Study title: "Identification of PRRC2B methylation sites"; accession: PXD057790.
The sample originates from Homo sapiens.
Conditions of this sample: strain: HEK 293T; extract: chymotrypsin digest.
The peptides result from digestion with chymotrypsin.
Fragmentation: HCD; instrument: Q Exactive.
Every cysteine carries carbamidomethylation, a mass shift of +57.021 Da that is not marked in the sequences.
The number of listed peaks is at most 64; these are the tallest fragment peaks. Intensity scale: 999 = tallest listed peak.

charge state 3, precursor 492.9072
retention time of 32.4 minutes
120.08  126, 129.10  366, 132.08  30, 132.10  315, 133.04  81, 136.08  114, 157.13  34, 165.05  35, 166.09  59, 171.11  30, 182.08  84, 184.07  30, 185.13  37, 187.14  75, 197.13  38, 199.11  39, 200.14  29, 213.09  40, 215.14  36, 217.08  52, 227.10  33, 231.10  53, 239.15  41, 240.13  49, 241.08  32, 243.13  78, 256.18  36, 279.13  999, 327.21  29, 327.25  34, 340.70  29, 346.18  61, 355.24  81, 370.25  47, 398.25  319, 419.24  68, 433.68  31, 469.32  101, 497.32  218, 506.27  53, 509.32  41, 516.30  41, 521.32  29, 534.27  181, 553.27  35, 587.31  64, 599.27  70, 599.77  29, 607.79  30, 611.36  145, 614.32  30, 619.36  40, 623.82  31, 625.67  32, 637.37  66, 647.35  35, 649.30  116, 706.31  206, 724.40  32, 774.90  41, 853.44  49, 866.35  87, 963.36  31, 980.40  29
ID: RIGAVNCGDDRML [0.99]
PTMs: only the fixed ones | Chemical formula: C58H101N21O20S2 | Matched intensity: 38% | Backbone bonds with an ion: 10 of 12 | Organism: Homo sapiens | Neutral mass: 1475.700 Da | Order not shown by the fragments: R1-G3
Ions assigned: 132.10 (y(1)); 133.04 (imm C(cam)); 327.21 (b(3)); 370.25 (a(4)); 398.25 (b(4)); 419.24 (y(3)); 433.68 (y(7)++); 469.32 (a(5)); 497.32 (b(5)); 534.27 (y(4)); 599.27 (b(11)-NH3++); 607.79 (b(11)++); 611.36 (b(6)); 649.30 (y(5)); 706.31 (y(6)); 866.35 (y(7)); 963.36 (y(8)-NH3); 980.40 (y(8))